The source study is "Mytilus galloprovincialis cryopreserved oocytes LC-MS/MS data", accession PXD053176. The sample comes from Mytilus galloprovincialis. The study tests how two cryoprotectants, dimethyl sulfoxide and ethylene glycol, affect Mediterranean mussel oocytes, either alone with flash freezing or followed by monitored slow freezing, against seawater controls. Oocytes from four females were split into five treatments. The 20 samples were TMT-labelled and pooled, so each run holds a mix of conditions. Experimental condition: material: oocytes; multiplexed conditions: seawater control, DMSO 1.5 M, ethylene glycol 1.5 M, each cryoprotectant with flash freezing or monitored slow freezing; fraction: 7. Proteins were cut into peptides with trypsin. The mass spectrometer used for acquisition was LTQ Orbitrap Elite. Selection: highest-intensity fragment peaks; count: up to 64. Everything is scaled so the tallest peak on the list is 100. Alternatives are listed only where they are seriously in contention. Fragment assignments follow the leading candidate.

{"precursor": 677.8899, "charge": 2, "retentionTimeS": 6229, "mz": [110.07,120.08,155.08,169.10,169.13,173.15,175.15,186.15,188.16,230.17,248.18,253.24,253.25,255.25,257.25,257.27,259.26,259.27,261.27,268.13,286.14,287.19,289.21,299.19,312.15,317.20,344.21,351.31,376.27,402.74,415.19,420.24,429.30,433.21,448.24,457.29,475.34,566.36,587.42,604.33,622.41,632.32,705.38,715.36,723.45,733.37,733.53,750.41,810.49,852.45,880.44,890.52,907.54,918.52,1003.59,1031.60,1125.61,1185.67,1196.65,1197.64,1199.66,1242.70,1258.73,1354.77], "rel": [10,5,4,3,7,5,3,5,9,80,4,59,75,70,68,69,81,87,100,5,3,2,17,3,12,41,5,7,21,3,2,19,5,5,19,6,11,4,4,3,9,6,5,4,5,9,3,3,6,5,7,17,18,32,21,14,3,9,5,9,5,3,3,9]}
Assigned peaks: y1+ +K(+229.16) at 376.27; y2+ +V at 475.34; y3+ +F at 622.41; y4+ +T at 723.45; y5+ +S at 810.49; y6+ +P at 907.54; b1+ +(+229.16)-S at 317.20; b2+ +M at 448.24; b4+ +PS at 632.32; b5+ +T at 733.37; b6+ +F at 880.44; y6-NH3+ at 890.52; b5-H2O+ at 715.36; a1+ at 289.21; a2+ at 420.24; a4+ at 604.33; a5+ at 705.38; a6+ at 852.45; precursor+ at 1354.77; F immonium at 120.08; tag ion at 230.17
Top candidate: (+229.16)-SMPSTFVK(+229.16) (confidence 99%)
PTMs: a TMT 6/10/11-plex tag on the N-terminus and a TMT 6/10/11-plex tag on K8 | Elemental formula: C56[13C]8H105N11[15N]2O16S | Precursor mass error: -5.9 ppm | Matched intensity: 27% | Backbone bonds with an ion: 7 of 7 | Source protein: Large ribosomal subunit protein mL43 (MGAL_10B021273, A0A8B6CZ87) | Position in protein: 5-12 | Species: Mytilus galloprovincialis | Observed mass: 1353.765 Da | Residues whose order the peaks leave open: none